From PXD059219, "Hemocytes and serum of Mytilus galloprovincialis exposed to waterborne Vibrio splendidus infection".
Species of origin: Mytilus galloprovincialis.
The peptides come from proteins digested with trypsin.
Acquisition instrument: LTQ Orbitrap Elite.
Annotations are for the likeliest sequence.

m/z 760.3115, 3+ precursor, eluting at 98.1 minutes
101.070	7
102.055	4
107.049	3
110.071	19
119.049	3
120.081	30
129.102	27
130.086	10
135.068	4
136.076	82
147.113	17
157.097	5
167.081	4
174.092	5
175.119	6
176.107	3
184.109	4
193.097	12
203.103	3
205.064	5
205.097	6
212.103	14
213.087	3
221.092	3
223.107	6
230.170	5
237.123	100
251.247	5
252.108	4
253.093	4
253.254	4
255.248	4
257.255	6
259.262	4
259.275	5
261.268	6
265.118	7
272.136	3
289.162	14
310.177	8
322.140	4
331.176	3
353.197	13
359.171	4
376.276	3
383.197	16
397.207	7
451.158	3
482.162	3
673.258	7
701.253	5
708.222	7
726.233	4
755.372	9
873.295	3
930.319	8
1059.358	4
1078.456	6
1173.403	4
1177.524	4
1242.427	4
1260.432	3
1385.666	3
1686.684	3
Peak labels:
ion	m/z
y1	147.113
y2	310.177
y3	397.207
y6	755.372
b2	265.118
b3	322.140
y1-H2O	129.102
y1-NH3	130.086
a2	237.123
PN-CO internal	184.109
YG-CO internal	193.097
GF internal	205.097
PN internal	212.103
YG internal	221.092
HN internal	252.108
DH internal	253.093
PNF internal	359.171
DDHN internal	482.162
imm(E)	102.055
imm(H)	110.071
imm(F)	120.081
imm(Y)	136.076
Candidate: TYGFEDDHNDENSPNFSYK, probable
Mods: none
Chemical formula: C99H131N25O38
Precursor mass error: +1.7 ppm
Cleavages seen: 6 of 18
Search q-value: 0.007
Protein match: Reticulocalbin-3 (MGAL_10B092212B, A0A8B6GTW9)
Residues: 164-182
Observed mass: 2277.913 Da
Order taken from the database: T1-Y2, F4-S13, P14-F16